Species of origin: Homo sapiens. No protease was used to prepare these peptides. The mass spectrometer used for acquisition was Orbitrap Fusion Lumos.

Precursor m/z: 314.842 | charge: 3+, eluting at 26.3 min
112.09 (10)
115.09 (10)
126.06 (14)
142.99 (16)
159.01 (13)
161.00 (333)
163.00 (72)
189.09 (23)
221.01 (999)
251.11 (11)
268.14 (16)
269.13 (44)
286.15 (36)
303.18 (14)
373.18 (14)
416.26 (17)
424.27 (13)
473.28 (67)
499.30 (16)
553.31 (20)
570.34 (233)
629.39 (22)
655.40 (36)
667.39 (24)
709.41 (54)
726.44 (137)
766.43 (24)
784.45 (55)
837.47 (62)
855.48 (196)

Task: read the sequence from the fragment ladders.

The precursor sits at m/z 314.842 with charge 3+, so the neutral mass is 941.504 Da.

y-ion series, C-terminus onward, starting at 19.018 (water plus a proton):
y? 303.18: +284.16 = perhaps Q + R (order unknown)
y? 416.26: +113.08 = L/I
y? 473.28: +57.02 = G
y? 570.34: +97.06 = P
y? 726.44: +156.10 = R
y? 855.48: +129.04 = E
Last y ion to MH+: 87.03 = S

These steps get as far as SERPGL<284.16>, leaving the gaps open. Mass does not tell L from I, so L stands for either.

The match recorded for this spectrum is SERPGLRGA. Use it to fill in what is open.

284.16 = RGA (calculated 284.160)
Whole peptide: calculated 941.504 Da, measured 941.504.

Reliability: 99%
What each peak is: 112.09 = immonium R-NH3, 189.09 = a2, 286.15 = y3-NH3, 303.18 = y3, 373.18 = b3, 416.26 = y4, 424.27 = int RPGL, 473.28 = y5, 553.31 = y6-NH3, 570.34 = y6, 709.41 = y7-NH3, 726.44 = y7, 837.47 = y8-H2O, 855.48 = y8